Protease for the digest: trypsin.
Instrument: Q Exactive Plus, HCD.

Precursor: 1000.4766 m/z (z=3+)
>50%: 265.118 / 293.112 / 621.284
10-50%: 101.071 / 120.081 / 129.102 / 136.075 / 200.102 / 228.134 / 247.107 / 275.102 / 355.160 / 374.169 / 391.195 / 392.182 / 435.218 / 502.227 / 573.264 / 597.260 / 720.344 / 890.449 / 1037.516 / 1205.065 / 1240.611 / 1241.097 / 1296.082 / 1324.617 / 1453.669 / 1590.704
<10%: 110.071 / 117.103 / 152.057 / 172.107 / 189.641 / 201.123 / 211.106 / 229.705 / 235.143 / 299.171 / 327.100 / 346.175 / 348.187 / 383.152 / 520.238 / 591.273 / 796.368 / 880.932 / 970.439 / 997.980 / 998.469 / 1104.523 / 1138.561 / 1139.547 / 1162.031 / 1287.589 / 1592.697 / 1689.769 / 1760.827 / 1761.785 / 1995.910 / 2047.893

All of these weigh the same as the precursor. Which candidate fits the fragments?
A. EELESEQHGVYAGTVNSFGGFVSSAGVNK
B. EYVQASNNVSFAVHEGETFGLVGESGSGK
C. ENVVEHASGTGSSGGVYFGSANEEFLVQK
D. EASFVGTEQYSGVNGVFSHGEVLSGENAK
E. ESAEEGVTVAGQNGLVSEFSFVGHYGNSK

Result: B, EYVQASNNVSFAVHEGETFGLVGESGSGK.

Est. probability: 99%
Fragment ions: {"b2": 293.112, "a2": 265.118, "y7": 621.284, "int. VQ": 228.134, "b3-H2O": 374.169, "immonium Y": 136.075, "y10": 890.449, "y8": 720.344, "y25(2+)": 1240.611, "y5": 435.218, "y24(2+)": 1205.065, "b2-H2O": 275.102, "y11": 1037.516, "y14": 1324.617, "y26-NH3(2+)": 1296.082, "y15": 1453.669, "b3": 392.182, "y1-H2O": 129.102, "int. QA": 200.102, "b5-H2O": 573.264, "b4-H2O": 502.227, "immonium Q": 101.071, "int. YVQ": 391.195, "immonium F": 120.081, "y18": 1760.827, "b5": 591.273, "y4": 348.187, "y12": 1138.561, "y20(2+)": 997.980, "b4": 520.238, "immonium H": 110.071, "y18(2+)": 880.932, "y22(2+)": 1104.523, "int. QA-CO": 172.107, "int. VQA": 299.171}